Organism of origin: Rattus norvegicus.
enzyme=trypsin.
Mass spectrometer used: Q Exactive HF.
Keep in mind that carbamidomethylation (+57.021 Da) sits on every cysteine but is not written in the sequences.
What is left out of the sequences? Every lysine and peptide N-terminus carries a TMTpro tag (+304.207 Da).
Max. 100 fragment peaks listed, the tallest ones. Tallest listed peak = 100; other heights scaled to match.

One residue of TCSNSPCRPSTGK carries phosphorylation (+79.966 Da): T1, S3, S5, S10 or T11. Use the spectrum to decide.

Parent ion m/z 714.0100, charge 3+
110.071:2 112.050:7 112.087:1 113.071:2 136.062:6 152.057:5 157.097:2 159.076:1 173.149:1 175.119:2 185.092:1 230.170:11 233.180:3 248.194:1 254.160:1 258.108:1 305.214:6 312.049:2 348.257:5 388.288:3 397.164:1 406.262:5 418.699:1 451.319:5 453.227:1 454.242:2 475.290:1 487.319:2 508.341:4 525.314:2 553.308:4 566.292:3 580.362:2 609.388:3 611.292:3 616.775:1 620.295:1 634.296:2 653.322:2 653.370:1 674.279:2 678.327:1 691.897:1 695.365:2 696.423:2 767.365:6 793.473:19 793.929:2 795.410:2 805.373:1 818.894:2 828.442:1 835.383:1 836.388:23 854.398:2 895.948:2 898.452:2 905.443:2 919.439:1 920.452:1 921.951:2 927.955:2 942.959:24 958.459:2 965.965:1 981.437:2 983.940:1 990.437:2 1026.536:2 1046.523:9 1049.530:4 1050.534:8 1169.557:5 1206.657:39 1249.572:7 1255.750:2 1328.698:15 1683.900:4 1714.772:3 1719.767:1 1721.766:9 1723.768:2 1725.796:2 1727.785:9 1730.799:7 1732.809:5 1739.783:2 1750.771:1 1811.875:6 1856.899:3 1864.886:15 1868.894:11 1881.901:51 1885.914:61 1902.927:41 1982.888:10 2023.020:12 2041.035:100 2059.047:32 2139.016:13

The site turns out to be S5: TCSNS[Phospho]PCRPSTGK. On the basis of b3+ at 653.322 and b4+ at 767.365, the site that fits is S5, not S3. Putting the modification on S5 matches b1+ at 406.262, b2+ at 566.292 and b4+ at 767.365; putting it on T1 does not. The modification must be on S5, not on S10, to fit y4+ at 696.423, y5+ at 793.473 and y8+ at 1206.657.

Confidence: 0.99
Peaks accounted for: 112.09 -> R-NH3 immonium, 305.21 -> cleaved tag, 406.26 -> b1+, 451.32 -> y1+, 475.29 -> y6++, 508.34 -> y2+, 566.29 -> b2+, 609.39 -> y3+, 653.32 -> b3+, 674.28 -> b8++, 678.33 -> y9-H2O++, 695.37 -> y10-H3PO4++, 696.42 -> y4+, 767.37 -> b4+, 793.47 -> y5+, 818.89 -> y12-H3PO4++, 836.39 -> b5-H3PO4+, 1206.66 -> y8+, 1249.57 -> b8-H3PO4+